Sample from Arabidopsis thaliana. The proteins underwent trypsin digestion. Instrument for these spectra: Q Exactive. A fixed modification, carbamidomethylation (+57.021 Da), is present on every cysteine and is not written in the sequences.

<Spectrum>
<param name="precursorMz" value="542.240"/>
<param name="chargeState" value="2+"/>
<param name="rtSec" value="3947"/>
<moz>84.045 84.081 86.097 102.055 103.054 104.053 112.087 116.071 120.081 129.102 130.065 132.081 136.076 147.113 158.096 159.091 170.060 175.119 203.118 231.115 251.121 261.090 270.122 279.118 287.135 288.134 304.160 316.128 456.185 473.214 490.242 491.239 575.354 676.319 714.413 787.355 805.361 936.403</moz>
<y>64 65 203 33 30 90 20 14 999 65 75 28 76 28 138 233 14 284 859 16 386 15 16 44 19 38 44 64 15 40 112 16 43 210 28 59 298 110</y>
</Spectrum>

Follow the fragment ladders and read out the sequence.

Precursor m/z = 542.240, charge = 2+, neutral mass = 1082.465 Da.

y ions read from the C-terminal end; the starting point is water plus a proton (19.018):
y1 175.119: +156.101 = R
y2 304.160: +129.041 = E
y3 490.242: +186.082 = W
y4 676.319: +186.077 = W
y5 805.361: +129.042 = E
y6 936.403: +131.042 = M
What remains between the final y ion and the whole peptide (MH+)? 147.07 = F

Sequence matched: FMEWWER (theoretical mass 1082.464 Da).

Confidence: almost certain
Peak assignments: 84.045 is immonium E-H2O, 102.055 is immonium E, 104.053 is immonium M, 112.087 is immonium R-NH3, 120.081 is immonium F, 159.091 is immonium W, 175.119 is y1, 251.121 is a2, 261.090 is int. ME, 279.118 is b2, 287.135 is y2-NH3, 288.134 is int. EW-CO, 304.160 is y2, 316.128 is int. EW, 473.214 is y3-NH3, 490.242 is y3, 676.319 is y4, 787.355 is y5-H2O, 805.361 is y5, 936.403 is y6